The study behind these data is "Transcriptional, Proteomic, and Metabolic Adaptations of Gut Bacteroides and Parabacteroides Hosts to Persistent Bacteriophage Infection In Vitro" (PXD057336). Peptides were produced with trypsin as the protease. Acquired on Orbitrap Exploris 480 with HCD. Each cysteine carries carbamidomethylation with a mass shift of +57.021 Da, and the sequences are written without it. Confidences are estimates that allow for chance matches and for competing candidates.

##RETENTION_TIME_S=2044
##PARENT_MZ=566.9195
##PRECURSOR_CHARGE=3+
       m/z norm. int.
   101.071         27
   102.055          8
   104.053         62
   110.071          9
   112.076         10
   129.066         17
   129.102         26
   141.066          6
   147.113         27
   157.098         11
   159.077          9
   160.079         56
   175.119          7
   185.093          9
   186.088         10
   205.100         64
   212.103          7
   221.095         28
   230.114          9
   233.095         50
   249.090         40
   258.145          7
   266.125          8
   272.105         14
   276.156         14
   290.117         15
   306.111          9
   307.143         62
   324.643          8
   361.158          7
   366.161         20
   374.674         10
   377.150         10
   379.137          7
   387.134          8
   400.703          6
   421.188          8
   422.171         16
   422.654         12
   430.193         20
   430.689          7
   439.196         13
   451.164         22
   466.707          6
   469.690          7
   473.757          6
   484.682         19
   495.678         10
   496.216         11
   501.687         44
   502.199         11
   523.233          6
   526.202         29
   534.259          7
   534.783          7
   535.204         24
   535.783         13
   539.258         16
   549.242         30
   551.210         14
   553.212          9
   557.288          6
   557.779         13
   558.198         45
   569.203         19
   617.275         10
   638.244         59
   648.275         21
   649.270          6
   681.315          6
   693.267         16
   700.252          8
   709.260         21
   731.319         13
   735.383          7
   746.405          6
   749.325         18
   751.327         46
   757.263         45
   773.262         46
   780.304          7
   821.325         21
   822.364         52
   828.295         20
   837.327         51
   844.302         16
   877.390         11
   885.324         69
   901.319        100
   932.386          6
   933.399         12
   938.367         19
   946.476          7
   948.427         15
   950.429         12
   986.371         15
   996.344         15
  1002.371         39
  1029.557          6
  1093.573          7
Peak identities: {"147.11": "y1 +K", "276.16": "y2 +E", "551.21": "y4 +CD", "638.24": "y5 +S", "751.33": "y6 +L", "822.36": "y7 +A", "950.43": "y8 +Q", "249.09": "b2 +M[+15.9949]T", "648.28": "b5 +RNE", "324.64": "b5^2", "749.33": "b6 +T", "877.39": "b7 +Q", "439.20": "b7^2", "948.43": "b8 +A", "129.10": "y1-H2O", "258.15": "y2-H2O", "933.40": "y8-NH3", "466.71": "y8-H2O^2", "185.09": "b2-CH4SO", "731.32": "b6-H2O", "366.16": "b6-H2O^2", "430.19": "b7-H2O^2", "221.10": "a2", "101.07": "immonium Q", "102.06": "immonium E", "104.05": "immonium M"}
Shortlist: {"M[+15.9949]TRNETQALSCDEK": "99%"}
Modifications: oxidation on M1 | Chemical formula: C65H111N21O28S2 | Theoretical neutral mass: 1697.7349 Da | Intensity explained: 30% | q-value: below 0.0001
Probably mixed in: MTGAGM[+15.9949]M[+15.9949]DCK (2+, m/z 567.21): b2 233.10, b3 290.12, y2 307.14, y3 422.17, y4 569.20, y6 773.26, y7 844.30, y8 901.32, y9 1002.37